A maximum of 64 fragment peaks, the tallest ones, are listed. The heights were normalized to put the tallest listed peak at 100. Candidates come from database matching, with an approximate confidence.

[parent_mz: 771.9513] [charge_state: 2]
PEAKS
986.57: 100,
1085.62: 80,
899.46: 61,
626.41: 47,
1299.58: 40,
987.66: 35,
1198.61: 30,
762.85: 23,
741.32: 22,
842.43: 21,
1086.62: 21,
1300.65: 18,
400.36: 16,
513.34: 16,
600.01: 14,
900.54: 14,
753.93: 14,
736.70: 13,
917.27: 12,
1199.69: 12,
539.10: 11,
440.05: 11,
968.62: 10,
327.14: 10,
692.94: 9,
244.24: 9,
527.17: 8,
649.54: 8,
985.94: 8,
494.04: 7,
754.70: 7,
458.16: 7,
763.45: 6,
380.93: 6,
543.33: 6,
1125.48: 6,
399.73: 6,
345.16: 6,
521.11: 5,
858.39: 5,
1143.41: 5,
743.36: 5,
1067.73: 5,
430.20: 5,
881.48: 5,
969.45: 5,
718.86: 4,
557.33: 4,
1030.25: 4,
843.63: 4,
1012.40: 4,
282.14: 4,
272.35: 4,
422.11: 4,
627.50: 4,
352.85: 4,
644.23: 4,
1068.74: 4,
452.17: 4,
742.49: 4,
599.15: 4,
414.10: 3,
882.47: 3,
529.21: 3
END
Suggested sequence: ASSVIVSGTDIIRPK - 99%
Formula: C67H119N19O22 | Precursor error: +6.7 ppm | Cleavages seen: 13 of 14 | Observed mass: 1541.888 Da | Order not shown by the fragments: P14-K15
Explained peaks: 244.24 [y2], 327.14 [b4-H2O], 345.16 [b4], 400.36 [y3], 430.20 [a5], 440.05 [b5-H2O], 458.16 [b5], 513.34 [y4], 529.21 [a6], 539.10 [b6-H2O], 543.33 [y10++], 557.33 [b6], 600.01 [y11++], 626.41 [y5], 627.50 [y5 isotope], 644.23 [b7], 649.54 [y12++], 692.94 [y13++], 736.70 [y14++], 741.32 [y6], 742.49 [y6 isotope], 762.85 [precursor-H2O++], 842.43 [y7], 881.48 [y8-H2O], 899.46 [y8], 900.54 [y8 isotope], 917.27 [b10], 968.62 [y9-H2O], 986.57 [y9], 987.66 [y9 isotope], 1012.40 [b11-H2O], 1085.62 [y10], 1086.62 [y10 isotope], 1125.48 [b12-H2O], 1143.41 [b12], 1198.61 [y11], 1199.69 [y11 isotope], 1299.58 [b13], 1300.65 [b13 isotope]

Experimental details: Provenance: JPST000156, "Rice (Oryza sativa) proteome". Organism of origin: Oryza sativa. Sample details: material: undifferentiated cultured cells; extract: tryptic digest; fraction: IEF fraction 5. The digest was prepared with trypsin. Recorded on LTQ Orbitrap. Low-resolution MS/MS; allow 0.5 m/z on fragment masses.